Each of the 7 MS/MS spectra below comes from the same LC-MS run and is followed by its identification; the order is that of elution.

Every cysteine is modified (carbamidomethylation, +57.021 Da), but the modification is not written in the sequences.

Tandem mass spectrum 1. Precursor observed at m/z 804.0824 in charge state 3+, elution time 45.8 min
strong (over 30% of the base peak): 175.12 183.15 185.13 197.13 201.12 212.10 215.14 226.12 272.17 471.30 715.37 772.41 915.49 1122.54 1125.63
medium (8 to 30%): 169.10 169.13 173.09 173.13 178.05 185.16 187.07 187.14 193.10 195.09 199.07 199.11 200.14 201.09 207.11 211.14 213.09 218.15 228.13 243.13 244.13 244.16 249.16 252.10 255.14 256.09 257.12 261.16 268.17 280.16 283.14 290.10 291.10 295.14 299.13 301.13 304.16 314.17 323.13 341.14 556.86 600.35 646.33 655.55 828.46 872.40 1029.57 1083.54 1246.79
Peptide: AIELHGSELDGYPLSIDEAKPR, probability 99%
Fragment ions: {"y1+": 175.12, "y2+": 272.17, "y4+": 471.30, "y5+": 600.35, "y6+": 715.37, "y7+": 828.46, "y8+": 915.49, "y10+": 1125.63, "b2+": 185.13, "b3+": 314.17, "b11+": 1122.54, "y2-NH3+": 255.14}

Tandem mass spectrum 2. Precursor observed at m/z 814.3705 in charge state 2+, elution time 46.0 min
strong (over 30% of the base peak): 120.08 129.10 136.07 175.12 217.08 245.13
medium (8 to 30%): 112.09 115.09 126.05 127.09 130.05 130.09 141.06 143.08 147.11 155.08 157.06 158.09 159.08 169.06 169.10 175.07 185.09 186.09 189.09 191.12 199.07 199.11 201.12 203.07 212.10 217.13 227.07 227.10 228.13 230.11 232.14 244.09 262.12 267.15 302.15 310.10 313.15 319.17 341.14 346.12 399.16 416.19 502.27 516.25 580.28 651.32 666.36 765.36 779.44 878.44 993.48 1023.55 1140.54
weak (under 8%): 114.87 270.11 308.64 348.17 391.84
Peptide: AASEEFDLNAFNSGR, probability 99%
Fragment ions: {"y1+": 175.12, "y2+": 232.14, "y3+": 319.17, "y5+": 580.28, "y6+": 651.32, "y7+": 765.36, "y8+": 878.44, "y9+": 993.48, "y10+": 1140.54, "b2+": 143.08, "b3+": 230.11, "y1-NH3+": 158.09, "y3-NH3+": 302.15, "y4-NH3+": 416.19, "b3-H2O+": 212.10, "b4-H2O+": 341.14, "a2+": 115.09, "SEE internal": 346.12, "R-NH3 immonium": 112.09, "F immonium": 120.08}

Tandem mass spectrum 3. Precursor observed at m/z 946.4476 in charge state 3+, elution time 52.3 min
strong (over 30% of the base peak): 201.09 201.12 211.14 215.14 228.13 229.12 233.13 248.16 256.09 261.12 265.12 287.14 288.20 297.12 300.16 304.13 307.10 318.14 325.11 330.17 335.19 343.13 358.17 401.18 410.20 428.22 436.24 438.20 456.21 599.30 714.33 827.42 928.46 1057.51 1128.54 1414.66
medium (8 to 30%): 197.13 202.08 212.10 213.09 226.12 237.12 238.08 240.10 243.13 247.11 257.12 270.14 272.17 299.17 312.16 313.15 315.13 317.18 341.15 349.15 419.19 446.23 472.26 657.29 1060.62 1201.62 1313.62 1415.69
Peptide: EGSSIINSTSVNAYTGQAETLDYTSTK, probability 90%
Fragment ions: {"y2+": 248.16, "y3+": 335.19, "y4+": 436.24, "y5+": 599.30, "y5++": 300.16, "y6+": 714.33, "y7+": 827.42, "y8+": 928.46, "y9+": 1057.51, "y10+": 1128.54, "y12+": 1313.62, "y13+": 1414.66, "y3-H2O+": 317.18, "y6-NH3++": 349.15, "b3-H2O+": 256.09, "b4-H2O+": 343.13, "b5-H2O+": 456.21, "GQA internal": 257.12, "TGQ internal": 287.14, "TLD-H2O internal": 312.16, "TLD internal": 330.17, "TGQA internal": 358.17}

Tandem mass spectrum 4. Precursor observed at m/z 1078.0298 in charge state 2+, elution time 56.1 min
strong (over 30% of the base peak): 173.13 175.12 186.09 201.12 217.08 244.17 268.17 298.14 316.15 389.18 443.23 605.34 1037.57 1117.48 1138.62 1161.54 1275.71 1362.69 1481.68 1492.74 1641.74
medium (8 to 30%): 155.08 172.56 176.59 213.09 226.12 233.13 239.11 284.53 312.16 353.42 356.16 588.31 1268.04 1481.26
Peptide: DTVGQYESHTAFTLPGLYR, probability 90%
Fragment ions: {"y1+": 175.12, "y5+": 605.34, "y9+": 1037.57, "y10+": 1138.62, "y11+": 1275.71, "b2+": 217.08, "b3+": 316.15, "y5-NH3+": 588.31, "b3-H2O+": 298.14, "LPG internal": 268.17}

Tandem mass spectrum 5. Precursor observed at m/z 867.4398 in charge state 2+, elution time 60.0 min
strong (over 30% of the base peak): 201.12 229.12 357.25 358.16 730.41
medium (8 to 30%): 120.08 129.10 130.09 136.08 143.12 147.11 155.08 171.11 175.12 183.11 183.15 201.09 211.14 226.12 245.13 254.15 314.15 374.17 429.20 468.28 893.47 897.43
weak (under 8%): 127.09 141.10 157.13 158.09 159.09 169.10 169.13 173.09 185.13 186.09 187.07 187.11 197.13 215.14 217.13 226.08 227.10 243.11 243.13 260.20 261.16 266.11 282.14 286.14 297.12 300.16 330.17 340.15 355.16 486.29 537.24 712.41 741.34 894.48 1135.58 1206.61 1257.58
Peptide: DLEAVANQYPFEPLK, probability 99%
Fragment ions: {"y1+": 147.11, "y2+": 260.20, "y3+": 357.25, "y4+": 486.29, "y6+": 730.41, "y7+": 893.47, "y9+": 1135.58, "y10+": 1206.61, "b2+": 229.12, "b3+": 358.16, "b4+": 429.20, "y1-H2O+": 129.10, "y1-NH3+": 130.09, "y4-H2O+": 468.28, "b3-H2O+": 340.15, "a2+": 201.12, "a3+": 330.17, "AV-CO internal": 143.12, "AN-CO internal": 158.09, "AV internal": 171.11, "EA-CO internal": 173.09, "PL-CO internal": 183.15, "AN internal": 186.09, "EA internal": 201.09, "PL internal": 211.14, "LE-CO internal": 215.14, "PF-CO internal": 217.13, "EP internal": 227.10, "NQ internal": 243.11, "LE internal": 243.13, "PF internal": 245.13, "EAV-H2O internal": 282.14, "EAV internal": 300.16, "ANQ internal": 314.15, "PFE internal": 374.17, "F immonium": 120.08, "Y immonium": 136.08}

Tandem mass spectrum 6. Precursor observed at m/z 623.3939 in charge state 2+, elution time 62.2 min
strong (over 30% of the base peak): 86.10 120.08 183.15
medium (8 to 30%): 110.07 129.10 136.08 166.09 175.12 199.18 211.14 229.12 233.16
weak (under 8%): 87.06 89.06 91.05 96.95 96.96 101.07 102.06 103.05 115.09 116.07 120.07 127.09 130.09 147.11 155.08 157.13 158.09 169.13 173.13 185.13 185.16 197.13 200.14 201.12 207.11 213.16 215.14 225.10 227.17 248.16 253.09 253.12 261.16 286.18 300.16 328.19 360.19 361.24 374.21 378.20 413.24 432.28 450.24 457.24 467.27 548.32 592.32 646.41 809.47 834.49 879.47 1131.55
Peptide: LLPLYTLALTK, probability 99%
Fragment ions: {"y1+": 147.11, "y2+": 248.16, "y3+": 361.24, "y4+": 432.28, "y6+": 646.41, "y7+": 809.47, "b2+": 227.17, "y1-H2O+": 129.10, "y1-NH3+": 130.09, "a2+": 199.18, "TLA internal": 286.18, "LYT-H2O internal": 360.19, "PLY internal": 374.21, "LYT internal": 378.20, "L/I immonium": 86.10, "Y immonium": 136.08}

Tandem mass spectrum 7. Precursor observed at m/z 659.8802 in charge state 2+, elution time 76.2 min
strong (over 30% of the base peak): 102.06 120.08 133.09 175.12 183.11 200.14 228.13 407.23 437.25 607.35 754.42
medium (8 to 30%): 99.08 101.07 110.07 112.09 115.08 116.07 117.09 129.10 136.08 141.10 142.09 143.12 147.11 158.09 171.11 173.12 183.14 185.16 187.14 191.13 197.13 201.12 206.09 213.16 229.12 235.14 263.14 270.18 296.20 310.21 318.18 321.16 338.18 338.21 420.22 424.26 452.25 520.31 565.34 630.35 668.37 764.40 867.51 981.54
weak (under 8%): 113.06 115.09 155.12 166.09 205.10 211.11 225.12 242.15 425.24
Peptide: [Gln->pyro-Glu]-QLLNIFGIVYR, probability 99%
Fragment ions: {"y1+": 175.12, "y2+": 338.18, "y3+": 437.25, "y5+": 607.35, "y6+": 754.42, "y7+": 867.51, "y8+": 981.54, "b2+": 225.12, "b3+": 338.21, "b4+": 452.25, "b5+": 565.34, "y1-NH3+": 158.09, "y2-NH3+": 321.16, "y3-NH3+": 420.22, "a2+": 197.13, "a3+": 310.21, "a4+": 424.26, "GI-CO internal": 143.12, "GI internal": 171.11, "IV-CO internal": 185.16, "LN-CO internal": 200.14, "FG internal": 205.10, "IV internal": 213.16, "LN internal": 228.13, "VY-CO internal": 235.14, "VY internal": 263.14, "GIV internal": 270.18, "IFG internal": 318.18, "Q immonium": 101.07, "R-NH3 immonium": 112.09, "F immonium": 120.08, "Y immonium": 136.08}

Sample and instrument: The enzyme used for digestion was trypsin. Peptide fragmentation: HCD.